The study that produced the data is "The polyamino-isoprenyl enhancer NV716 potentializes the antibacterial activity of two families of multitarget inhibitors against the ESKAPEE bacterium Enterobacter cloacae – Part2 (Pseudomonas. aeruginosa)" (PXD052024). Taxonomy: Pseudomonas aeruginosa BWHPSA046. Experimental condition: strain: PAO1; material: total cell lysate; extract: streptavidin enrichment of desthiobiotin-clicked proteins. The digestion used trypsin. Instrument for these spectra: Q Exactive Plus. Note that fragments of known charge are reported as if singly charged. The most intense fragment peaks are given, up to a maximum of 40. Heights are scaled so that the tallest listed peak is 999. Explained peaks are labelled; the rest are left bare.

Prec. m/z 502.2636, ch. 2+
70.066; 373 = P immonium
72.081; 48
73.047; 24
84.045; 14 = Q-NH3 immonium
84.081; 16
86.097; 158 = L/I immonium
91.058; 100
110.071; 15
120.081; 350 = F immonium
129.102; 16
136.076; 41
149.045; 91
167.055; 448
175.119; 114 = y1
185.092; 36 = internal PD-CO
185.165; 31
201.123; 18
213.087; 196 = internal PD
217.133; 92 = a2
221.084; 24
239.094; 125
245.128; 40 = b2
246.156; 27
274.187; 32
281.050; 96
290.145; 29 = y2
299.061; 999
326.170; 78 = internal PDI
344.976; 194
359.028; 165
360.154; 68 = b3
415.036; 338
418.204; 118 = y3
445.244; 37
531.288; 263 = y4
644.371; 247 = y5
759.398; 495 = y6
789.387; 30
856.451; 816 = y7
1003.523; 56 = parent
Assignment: FPDILQDR
How sure: very strong
Not ruled out: -
Modifications: none | Formula: C45H70N12O14 | Monoisotopic mass: 1002.5134 Da | Error: -0.8 ppm | Cleavages seen: 7 of 7 | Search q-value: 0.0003 | Taxon: Pseudomonas aeruginosa | Neutral mass: 1002.513 Da | Order not fixed by the main ion series: none